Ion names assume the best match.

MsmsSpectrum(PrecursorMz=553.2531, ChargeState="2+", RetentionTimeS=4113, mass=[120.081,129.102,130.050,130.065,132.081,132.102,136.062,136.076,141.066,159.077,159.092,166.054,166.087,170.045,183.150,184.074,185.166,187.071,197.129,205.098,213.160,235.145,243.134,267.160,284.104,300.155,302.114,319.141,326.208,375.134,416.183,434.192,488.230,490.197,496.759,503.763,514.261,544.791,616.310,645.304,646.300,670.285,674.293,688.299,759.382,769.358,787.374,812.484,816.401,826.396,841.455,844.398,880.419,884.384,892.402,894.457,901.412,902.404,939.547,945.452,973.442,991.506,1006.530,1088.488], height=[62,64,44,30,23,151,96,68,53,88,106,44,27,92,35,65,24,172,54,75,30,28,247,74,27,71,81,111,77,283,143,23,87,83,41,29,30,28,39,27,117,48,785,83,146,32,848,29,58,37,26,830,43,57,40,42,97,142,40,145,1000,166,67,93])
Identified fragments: 159.09 [imm W], 205.10 [y1], 302.11 [y2-NH3], 319.14 [y2], 490.20 [b4], 616.31 [y5], 670.29 [b6-H2O], 688.30 [b6], 769.36 [b7-H2O], 787.37 [b7], 884.38 [b8-NH3], 901.41 [b8]
Top candidate: KMDDPTVNW [99%]
Modifications: none | Bonds covered: 4 of 8 | Observed mass: 1104.492 Da | Residues the ladder does not order: K1-D4, P5-T6

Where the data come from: Biological source: Homo sapiens. Sample conditions: material: primary tumor tissue (colon); clinical group: gastrointestinal stromal tumor; extract: HLA class I peptides (W6/32 immunoprecipitation). No enzymatic digestion preceded the measurement of these peptides. MS used: Orbitrap Ascend.